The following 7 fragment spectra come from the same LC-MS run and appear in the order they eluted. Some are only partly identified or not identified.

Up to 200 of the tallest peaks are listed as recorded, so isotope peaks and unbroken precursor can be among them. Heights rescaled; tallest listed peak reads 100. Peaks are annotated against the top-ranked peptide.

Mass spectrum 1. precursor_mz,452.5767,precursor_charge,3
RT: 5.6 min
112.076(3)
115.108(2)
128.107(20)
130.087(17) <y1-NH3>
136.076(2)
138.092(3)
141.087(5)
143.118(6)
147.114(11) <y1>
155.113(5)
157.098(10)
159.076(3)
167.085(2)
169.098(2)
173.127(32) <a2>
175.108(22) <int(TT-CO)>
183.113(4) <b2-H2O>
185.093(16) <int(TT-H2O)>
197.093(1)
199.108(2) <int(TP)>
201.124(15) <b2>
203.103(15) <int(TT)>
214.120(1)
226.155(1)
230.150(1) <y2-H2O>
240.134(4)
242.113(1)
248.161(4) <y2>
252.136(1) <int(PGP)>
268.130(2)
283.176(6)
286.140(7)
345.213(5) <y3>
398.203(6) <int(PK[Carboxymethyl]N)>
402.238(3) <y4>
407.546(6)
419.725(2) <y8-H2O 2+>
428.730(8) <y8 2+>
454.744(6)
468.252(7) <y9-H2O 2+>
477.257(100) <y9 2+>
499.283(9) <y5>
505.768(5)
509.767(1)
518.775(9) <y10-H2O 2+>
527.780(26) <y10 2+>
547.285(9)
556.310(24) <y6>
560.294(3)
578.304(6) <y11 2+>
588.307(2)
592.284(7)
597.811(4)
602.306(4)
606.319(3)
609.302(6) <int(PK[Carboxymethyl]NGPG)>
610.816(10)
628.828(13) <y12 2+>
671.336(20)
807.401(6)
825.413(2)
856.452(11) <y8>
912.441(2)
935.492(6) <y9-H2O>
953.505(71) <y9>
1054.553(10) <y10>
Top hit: VTTTPK[Carboxymethyl]NGPGPTK, 0.75

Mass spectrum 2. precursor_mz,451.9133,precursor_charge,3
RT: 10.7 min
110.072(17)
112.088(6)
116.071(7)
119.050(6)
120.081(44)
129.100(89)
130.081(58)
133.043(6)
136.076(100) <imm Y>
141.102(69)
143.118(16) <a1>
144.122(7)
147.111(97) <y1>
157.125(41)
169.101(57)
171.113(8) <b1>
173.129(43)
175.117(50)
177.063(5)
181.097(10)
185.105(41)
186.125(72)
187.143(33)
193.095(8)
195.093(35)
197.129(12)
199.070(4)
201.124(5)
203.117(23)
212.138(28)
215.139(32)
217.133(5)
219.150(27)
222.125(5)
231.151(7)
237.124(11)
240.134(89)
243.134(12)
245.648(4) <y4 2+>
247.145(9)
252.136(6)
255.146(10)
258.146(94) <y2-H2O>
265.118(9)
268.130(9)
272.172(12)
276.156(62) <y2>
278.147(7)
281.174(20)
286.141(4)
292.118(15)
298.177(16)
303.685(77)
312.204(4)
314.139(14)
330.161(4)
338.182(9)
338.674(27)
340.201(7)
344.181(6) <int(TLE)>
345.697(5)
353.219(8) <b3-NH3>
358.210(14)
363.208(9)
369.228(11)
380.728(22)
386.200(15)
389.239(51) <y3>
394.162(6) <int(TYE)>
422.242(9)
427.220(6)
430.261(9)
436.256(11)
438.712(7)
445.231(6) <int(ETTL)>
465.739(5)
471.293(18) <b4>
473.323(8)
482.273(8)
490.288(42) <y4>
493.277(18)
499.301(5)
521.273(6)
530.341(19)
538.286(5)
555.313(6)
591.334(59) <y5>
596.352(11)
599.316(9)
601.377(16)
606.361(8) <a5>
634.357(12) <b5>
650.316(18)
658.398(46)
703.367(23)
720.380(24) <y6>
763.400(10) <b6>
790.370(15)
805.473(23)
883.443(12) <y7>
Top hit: [Carbamidomethyl]-LAKTYETTLEK, 0.65 / LAK[Carbamidomethyl]TYETTLEK, 0.20
Species: Homo sapiens

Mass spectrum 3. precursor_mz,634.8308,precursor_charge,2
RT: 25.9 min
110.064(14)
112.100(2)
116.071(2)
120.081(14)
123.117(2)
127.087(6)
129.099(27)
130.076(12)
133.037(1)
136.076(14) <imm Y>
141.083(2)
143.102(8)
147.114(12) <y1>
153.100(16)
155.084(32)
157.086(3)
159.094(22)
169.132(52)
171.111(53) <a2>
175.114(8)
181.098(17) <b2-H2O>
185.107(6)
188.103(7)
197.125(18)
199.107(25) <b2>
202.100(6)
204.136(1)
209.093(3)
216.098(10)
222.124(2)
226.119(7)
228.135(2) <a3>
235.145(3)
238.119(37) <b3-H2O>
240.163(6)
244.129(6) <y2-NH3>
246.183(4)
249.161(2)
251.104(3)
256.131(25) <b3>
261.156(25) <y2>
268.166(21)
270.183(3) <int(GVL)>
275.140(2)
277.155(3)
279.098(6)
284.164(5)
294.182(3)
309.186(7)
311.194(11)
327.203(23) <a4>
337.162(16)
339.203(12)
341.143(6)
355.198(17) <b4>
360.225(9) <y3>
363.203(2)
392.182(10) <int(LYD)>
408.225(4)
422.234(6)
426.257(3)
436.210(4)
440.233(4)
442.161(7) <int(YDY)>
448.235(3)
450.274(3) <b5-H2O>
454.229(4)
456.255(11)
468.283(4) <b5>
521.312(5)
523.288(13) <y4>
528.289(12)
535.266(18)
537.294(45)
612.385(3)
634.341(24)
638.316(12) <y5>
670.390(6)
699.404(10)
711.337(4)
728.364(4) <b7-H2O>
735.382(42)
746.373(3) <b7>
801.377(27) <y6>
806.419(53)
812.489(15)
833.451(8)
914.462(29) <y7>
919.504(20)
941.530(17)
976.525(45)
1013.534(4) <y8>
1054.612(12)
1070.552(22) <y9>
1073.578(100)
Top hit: [Delta:H(2)C(2)]-ATGVLYDYVNK, 0.80

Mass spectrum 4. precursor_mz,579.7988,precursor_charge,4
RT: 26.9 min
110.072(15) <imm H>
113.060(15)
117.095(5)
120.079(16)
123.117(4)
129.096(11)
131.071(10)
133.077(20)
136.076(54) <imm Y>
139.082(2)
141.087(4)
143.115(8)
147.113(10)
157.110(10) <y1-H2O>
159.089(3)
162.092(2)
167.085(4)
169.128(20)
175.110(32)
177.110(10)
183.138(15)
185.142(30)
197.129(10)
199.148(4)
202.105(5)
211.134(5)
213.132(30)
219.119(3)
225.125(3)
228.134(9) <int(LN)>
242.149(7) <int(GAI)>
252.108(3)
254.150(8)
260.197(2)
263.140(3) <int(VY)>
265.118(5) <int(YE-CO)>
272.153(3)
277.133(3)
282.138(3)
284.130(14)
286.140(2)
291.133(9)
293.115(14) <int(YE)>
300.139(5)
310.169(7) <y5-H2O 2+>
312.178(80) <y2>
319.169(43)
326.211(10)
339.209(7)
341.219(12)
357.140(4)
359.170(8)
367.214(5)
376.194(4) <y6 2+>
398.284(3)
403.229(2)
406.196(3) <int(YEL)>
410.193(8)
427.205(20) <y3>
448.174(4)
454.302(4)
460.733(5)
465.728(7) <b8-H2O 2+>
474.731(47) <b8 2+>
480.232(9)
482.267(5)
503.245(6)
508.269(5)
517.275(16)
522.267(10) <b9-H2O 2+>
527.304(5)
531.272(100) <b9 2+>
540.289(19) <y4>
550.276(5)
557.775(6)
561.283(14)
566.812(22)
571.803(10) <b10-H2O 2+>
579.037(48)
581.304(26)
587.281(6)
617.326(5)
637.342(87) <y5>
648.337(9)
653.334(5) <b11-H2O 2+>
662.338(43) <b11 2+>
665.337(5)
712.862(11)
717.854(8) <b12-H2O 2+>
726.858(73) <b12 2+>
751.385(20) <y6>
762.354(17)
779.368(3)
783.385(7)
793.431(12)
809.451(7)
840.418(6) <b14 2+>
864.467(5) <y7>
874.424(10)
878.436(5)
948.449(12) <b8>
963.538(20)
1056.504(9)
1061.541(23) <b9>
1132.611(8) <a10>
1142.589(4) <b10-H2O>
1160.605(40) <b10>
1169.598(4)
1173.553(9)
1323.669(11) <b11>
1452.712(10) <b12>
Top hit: [Delta:H(2)C(2)]-EGAIHREELVYELNPLDHR, 0.85
Monoisotopic mass: 2315.1658 Da
Cleavages seen: 10 of 18
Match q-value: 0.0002

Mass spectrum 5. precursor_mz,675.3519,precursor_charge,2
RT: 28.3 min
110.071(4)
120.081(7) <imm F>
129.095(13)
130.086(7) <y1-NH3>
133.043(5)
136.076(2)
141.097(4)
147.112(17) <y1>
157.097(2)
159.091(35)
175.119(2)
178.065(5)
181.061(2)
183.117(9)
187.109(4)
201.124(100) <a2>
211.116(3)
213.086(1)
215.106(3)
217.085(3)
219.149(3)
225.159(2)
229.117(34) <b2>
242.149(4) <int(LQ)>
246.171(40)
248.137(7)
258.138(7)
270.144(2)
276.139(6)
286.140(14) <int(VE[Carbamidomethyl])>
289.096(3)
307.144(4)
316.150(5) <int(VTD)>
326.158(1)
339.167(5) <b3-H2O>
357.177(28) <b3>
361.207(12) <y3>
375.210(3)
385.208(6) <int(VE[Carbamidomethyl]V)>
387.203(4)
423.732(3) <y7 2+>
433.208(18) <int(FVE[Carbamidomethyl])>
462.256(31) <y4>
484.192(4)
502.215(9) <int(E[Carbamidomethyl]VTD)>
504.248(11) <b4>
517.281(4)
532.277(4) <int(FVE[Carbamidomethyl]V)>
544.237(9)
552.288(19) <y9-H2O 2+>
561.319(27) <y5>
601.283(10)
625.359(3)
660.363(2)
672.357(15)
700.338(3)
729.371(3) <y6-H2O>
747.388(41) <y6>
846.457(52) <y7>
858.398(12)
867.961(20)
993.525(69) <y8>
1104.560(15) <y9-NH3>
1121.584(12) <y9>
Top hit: DLQFVE[Carbamidomethyl]VTDVK, 0.90
Monoisotopic mass: 1348.6874 Da
Cleavages seen: 8 of 10
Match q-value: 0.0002
Species: Homo sapiens

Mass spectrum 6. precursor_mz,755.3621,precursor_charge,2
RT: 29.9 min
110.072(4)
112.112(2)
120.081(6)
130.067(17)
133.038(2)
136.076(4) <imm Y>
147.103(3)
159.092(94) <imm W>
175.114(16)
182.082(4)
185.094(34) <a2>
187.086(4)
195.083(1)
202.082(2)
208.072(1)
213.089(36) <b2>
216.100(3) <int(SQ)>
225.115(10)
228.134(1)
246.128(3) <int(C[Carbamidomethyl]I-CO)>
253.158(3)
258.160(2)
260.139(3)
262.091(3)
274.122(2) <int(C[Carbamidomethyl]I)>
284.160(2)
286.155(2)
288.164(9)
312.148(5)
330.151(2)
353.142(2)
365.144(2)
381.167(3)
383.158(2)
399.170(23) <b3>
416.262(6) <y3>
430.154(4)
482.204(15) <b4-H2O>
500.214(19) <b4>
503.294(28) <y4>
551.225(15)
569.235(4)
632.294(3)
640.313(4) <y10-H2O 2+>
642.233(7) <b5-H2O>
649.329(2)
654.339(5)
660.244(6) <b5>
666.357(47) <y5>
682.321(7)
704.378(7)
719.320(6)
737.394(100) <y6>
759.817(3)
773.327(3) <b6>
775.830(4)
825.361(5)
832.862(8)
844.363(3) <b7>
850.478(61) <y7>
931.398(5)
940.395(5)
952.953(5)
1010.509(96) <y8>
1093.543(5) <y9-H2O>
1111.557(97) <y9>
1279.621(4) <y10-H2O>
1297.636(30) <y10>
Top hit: [Delta:H(2)C(2)]-GEWTC[Carbamidomethyl]IAYSQLR, 0.85
Monoisotopic mass: 1508.7082 Da
Cleavages seen: 8 of 11
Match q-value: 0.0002
Species: Homo sapiens

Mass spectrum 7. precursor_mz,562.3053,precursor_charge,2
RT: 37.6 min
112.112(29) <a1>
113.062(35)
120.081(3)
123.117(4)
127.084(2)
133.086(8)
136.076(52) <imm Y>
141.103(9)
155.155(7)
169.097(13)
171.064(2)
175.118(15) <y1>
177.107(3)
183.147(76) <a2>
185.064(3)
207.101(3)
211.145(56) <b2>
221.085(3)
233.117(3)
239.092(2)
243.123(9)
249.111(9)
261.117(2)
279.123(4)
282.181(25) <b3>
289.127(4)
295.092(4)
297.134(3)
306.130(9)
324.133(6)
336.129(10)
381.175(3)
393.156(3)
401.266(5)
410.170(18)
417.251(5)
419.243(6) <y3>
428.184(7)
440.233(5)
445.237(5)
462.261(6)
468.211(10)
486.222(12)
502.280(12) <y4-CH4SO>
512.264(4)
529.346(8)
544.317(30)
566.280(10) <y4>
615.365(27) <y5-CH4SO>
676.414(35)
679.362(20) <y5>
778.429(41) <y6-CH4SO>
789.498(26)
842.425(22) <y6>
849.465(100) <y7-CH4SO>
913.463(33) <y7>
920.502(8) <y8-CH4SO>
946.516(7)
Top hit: [Delta:H(2)C(2)]-LAAYLM[Oxidation]LMR, 0.85
Monoisotopic mass: 1122.5930 Da
Cleavages seen: 6 of 8
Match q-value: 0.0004
Species: Homo sapiens

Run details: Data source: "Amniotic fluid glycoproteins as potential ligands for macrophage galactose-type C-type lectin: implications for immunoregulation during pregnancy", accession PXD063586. Species of origin: Homo sapiens. Lectin (MGL, WFL, VVL) pull-down from amniotic fluid; TCEP reduction, MMTS alkylation, trypsin digestion; Evosep One with PepSep C18 column (44 or 88 min gradient); Orbitrap Exploris 480, positive mode, DDA top 40, HCD. Conditions of this sample: material: amniotic fluid. The proteins underwent trypsin digestion. Note that the instrument was Orbitrap Exploris 480.